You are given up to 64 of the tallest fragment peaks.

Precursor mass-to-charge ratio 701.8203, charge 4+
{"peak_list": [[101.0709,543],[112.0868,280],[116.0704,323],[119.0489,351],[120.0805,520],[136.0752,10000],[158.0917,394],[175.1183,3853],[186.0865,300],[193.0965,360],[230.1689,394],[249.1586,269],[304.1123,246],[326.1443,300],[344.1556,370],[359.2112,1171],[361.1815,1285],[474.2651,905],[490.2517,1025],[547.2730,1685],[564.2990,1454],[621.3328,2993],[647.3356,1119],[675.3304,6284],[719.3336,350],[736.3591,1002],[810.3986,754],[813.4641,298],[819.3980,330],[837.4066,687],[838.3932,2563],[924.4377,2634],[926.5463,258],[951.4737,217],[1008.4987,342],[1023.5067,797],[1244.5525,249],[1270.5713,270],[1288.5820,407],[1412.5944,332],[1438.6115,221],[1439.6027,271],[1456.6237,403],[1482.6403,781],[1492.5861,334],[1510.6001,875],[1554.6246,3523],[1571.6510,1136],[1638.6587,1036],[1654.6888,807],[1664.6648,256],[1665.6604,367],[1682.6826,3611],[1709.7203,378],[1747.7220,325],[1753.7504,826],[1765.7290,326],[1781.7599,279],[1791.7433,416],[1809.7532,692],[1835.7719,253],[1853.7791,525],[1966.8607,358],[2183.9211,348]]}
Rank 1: [+229.1629]-EMGQYLGYTEDQVVSTDFIGER with a calcium ion in place of two protons (+37.947 Da); the site is not settled (90%)
Annotated peaks:
m/z 136.0752: immonium Y
m/z 675.3304: b4
m/z 175.1183: y1
m/z 1682.6826: b12
m/z 1554.6246: b11
m/z 621.3328: y5
m/z 924.4377: y8
m/z 838.3932: b5
m/z 547.2730: b3
m/z 361.1815: y3
m/z 359.2112: b1
m/z 647.3356: a4
m/z 490.2517: b2
m/z 736.3591: y6
m/z 474.2651: y4
m/z 1753.7504: a13
m/z 1654.6888: a12
m/z 1023.5067: y9
m/z 810.3986: a5
m/z 837.4066: y7
m/z 101.0709: immonium Q
m/z 1853.7791: y16
m/z 120.0805: immonium F
m/z 158.0917: y1-NH3
m/z 230.1689: intact tag
m/z 344.1556: y3-NH3
m/z 1665.6604: b12-NH3
m/z 1966.8607: y17
m/z 719.3336: y6-NH3
m/z 2183.9211: b17
m/z 1008.4987: b7
m/z 819.3980: y7-H2O
m/z 186.0865: internal GQ
m/z 112.0868: immonium R-NH3
m/z 1781.7599: b13
m/z 1439.6027: b10
m/z 1664.6648: b12-H2O
m/z 1835.7719: y16-H2O
m/z 304.1123: internal STD
m/z 951.4737: b6

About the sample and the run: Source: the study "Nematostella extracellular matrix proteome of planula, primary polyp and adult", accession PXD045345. The sample was sourced from Nematostella vectensis. Sample details: material: decellularized mesoglea (extracellular matrix). Protease used: trypsin. MS/MS acquired on Q Exactive.